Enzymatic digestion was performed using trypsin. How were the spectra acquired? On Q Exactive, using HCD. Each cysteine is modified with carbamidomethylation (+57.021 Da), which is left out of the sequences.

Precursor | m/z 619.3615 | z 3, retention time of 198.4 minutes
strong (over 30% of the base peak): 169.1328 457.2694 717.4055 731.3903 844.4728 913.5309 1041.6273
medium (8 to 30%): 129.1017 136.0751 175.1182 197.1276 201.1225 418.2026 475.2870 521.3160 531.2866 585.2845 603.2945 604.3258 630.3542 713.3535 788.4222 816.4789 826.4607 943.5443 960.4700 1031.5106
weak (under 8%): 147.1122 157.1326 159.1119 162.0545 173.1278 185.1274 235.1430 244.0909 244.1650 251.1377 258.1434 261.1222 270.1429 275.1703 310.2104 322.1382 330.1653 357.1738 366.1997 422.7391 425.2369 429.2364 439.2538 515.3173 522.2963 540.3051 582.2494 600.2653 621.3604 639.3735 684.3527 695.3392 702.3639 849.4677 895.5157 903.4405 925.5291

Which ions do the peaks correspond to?
147.1122 y1, 275.1703 y2, 475.2870 y4, 604.3258 y5, 717.4055 y6, 816.4789 y7, 913.5309 y8, 457.2694 y8²⁺, 515.3173 b5, 731.3903 b7, 366.1997 b7²⁺, 844.4728 b8, 422.7391 b8²⁺, 943.5443 b9, 129.1017 y1-H2O, 258.1434 y2-NH3, 895.5157 y8-H2O, 826.4607 b8-H2O, 925.5291 b9-H2O, 169.1328 int(VP-CO), 173.1278 int(IS-CO), 197.1276 int(VP), 201.1225 int(IS), 310.2104 int(LVP), 330.1653 int(TDL), 425.2369 int(DLVP), 439.2538 int(PVLE)

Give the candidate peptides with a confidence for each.
KISSVTDLVPVLETVQK - very strong

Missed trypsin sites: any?
1, on the C-terminal side of K1.